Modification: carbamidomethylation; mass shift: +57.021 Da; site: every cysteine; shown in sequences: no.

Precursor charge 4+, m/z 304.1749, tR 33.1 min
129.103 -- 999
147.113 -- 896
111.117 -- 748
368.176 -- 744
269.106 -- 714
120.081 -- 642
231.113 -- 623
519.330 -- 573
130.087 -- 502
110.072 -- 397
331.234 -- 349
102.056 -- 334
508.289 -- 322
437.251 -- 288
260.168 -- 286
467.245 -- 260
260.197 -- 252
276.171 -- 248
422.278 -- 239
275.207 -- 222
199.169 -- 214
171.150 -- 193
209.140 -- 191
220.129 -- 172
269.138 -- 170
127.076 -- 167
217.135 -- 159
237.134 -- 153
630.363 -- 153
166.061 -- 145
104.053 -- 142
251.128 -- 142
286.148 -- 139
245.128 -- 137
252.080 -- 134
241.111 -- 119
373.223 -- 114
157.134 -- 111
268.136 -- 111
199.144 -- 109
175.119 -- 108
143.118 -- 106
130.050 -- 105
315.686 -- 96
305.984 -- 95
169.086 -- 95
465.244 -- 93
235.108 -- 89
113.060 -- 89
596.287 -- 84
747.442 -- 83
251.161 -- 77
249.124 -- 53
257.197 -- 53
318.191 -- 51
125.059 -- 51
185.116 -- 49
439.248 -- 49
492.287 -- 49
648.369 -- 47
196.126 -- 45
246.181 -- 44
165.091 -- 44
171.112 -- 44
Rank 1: VMHVVEPFKK 99%
Modified residues: none
Theoretical neutral mass: 1212.6689 Da
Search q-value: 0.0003
Protein match: 3-deoxy-D-arabino-heptulosonate 7-phosphate synthase (aroF1, Q187E1)
Protein positions: 62-71
Taxon: Clostridioides difficile
Neutral mass: 1212.670 Da
Residues the ladder does not order: V1-M2
Annotated peaks:
102.056: imm E
104.053: imm M
110.072: imm H
120.081: imm F
129.103: y1-H2O
130.087: y1-NH3
147.113: y1
171.150: int(VV-CO)
199.144: int(VV)
209.140: int(HV-CO)
217.135: int(PF-CO)
231.113: b2
237.134: int(HV)
241.111: int(MH-CO)
245.128: int(PF)
257.197: y2-H2O
260.168: y4(2+)
269.106: int(MH)
275.207: y2
276.171: int(FK)
315.686: y5-H2O(2+)
368.176: b3
373.223: int(PFK)
422.278: y3
439.248: a4
465.244: int(HVVE)
467.245: b4
492.287: y8(2+)
519.330: y4
630.363: y5-H2O
648.369: y5
747.442: y6

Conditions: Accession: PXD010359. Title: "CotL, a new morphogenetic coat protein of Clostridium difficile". organism=Clostridioides difficile 630. The sample: strain: 630; material: spores; extract: total spore proteins, urea 8 M. The digestion used trypsin. Measured on Q Exactive HF (HCD).